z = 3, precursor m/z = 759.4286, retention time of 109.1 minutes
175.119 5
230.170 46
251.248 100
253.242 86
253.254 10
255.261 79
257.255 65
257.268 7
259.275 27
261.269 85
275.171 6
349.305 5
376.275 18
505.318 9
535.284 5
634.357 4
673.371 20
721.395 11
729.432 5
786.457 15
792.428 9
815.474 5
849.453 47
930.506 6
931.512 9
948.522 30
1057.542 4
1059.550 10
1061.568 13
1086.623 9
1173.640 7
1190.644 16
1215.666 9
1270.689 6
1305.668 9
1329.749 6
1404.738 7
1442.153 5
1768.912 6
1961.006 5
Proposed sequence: (+229.16)-NGNK(+229.16)VDEIVGASEEK(+229.16) (prob. 99%)
Monoisotopic mass: 2275.2628 Da
Mass error: +0.5 ppm
Intensity explained: 28%
Cleavages seen: 11 of 14
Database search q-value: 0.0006
Order taken from the database: N1-K4
Fragment matches: {"intact tag": 230.17, "y1+": 376.28, "y2+": 505.32, "y3+": 634.36, "y4+": 721.40, "y5+": 792.43, "y6+": 849.45, "y7-H2O+": 930.51, "y7+": 948.52, "b6+": 1086.62, "y9+": 1190.64, "b7+": 1215.67, "y10+": 1305.67, "y11+": 1404.74}

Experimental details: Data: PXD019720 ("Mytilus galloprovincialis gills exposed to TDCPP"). The biological material was derived from Mytilus galloprovincialis. Enzyme used for proteolysis: trypsin. Source instrument: LTQ Orbitrap Elite.